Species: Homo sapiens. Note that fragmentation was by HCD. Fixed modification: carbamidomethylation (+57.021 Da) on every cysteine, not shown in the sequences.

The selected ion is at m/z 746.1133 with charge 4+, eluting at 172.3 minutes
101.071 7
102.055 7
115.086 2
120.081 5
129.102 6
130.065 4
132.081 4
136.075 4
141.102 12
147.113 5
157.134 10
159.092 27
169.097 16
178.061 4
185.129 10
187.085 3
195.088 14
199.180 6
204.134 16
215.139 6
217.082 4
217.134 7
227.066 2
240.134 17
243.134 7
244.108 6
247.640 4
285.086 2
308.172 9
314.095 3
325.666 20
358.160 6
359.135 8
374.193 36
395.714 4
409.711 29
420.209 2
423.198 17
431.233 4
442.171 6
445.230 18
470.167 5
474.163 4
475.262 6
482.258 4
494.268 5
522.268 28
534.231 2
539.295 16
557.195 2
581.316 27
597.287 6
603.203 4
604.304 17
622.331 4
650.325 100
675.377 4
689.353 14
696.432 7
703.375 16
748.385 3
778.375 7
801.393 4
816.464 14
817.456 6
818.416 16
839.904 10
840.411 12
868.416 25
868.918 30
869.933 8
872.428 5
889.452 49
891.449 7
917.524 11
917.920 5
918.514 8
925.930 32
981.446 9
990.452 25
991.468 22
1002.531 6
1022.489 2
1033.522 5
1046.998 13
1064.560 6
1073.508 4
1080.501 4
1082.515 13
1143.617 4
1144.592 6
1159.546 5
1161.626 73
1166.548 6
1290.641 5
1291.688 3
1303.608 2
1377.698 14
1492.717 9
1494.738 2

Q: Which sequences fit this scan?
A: GHLDVQPAALEDGWDSEPFTLVERDGK
Assignment confidence: confident, 99%

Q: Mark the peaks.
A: {"imm Q": 101.07, "imm E": 102.06, "imm F": 120.08, "y1-H2O": 129.10, "int. PA-CO": 141.10, "y1": 147.11, "int. AL-CO": 157.13, "y4 3+": 159.09, "int. PA": 169.10, "int. AL": 185.13, "b2": 195.09, "y2": 204.13, "int. TL": 215.14, "int. SE": 217.08, "int. PAA": 240.13, "int. LE": 243.13, "int. GW": 244.11, "b3": 308.17, "b6 2+": 325.67, "int. LED": 358.16, "int. DGW": 359.14, "b7 2+": 374.19, "b8 2+": 409.71, "b4": 423.20, "b9 2+": 445.23, "int. DGWD": 474.16, "y4": 475.26, "int. PAALE": 482.26, "a5": 494.27, "b5": 522.27, "y10 2+": 581.32, "int. PAALED": 597.29, "y5": 604.30, "a6": 622.33, "b6": 650.33, "y12 2+": 689.35, "y6": 703.38, "b8-NH3": 801.39, "y7": 816.46, "b8": 818.42, "y14 2+": 839.90, "y14 2+ isotope": 840.41, "y15 2+": 868.42, "y15 2+ isotope": 868.92, "b9-NH3": 872.43, "b9": 889.45, "y16 2+": 925.93, "y17-H2O 2+": 981.45, "y17 2+": 990.45, "b10": 1002.53, "y18 2+": 1047.00, "y19-H2O 2+": 1073.51, "y19 2+": 1082.52, "y10-H2O": 1143.62, "y10-NH3": 1144.59, "y10": 1161.63, "y21 2+": 1166.55, "y12": 1377.70, "y13": 1492.72}

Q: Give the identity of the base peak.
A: m/z 650.325 is identified as b6, representing the first 6 residues (GHLDVQ), charge 1+.

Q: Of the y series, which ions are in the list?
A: y1, y2, y4, y5, y6, y7, y10, y12, y13, y14, y15, y16, y17, y18, y19 and y21.

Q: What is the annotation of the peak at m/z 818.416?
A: m/z 818.416 is labelled b8, which refers to the first 8 residues (GHLDVQPA), charge 1+.

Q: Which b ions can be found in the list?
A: b2, b3, b4, b5, b6, b7, b8, b9 and b10.